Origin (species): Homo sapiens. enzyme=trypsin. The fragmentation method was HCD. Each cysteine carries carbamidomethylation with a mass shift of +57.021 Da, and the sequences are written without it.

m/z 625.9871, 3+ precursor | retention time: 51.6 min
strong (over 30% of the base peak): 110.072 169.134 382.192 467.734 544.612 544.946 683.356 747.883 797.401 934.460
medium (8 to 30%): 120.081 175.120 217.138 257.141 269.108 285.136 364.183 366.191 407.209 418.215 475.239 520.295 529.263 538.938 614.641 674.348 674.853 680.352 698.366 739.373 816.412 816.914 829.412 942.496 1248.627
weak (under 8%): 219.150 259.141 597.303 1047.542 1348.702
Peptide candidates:
  LMHFVNSLHNYIMTR: 99%
Theoretical neutral mass: 1874.9284 Da | Mass error: +5.9 ppm | Share of listed intensity explained: 86% | Protein: Gamma-tubulin complex component 5 (TUBGCP5, Q96RT8) | Residues: 890-904 | Protein's organism: Homo sapiens | Observed mass: 1874.939 Da | Residues the ladder does not order: L1-M2, N6-S7, M13-T14
Assigned peaks: H immonium at 110.07; F immonium at 120.08; y_1 at 175.12; a_2 at 217.14; internal HF-28 at 257.14; y_2-17 at 259.14; internal MH at 269.11; internal HF at 285.14; b_3-18 at 364.18; b_3 at 382.19; y_3 at 407.21; y_7^2+ at 467.73; y_4 at 520.30; b_4 at 529.26; y_13^3+ at 544.61; y_13^3+ 13C at 544.95; b_10^2+ at 597.30; y_11^2+ at 674.35; y_11^2+ 13C at 674.85; y_5 at 683.36; y_12-17^2+ at 739.37; y_12^2+ at 747.88; y_6 at 797.40; y_13^2+ at 816.41; y_13^2+ 13C at 816.91; b_7 at 829.41; y_7 at 934.46; b_8 at 942.50; y_8 at 1047.54; y_10 at 1248.63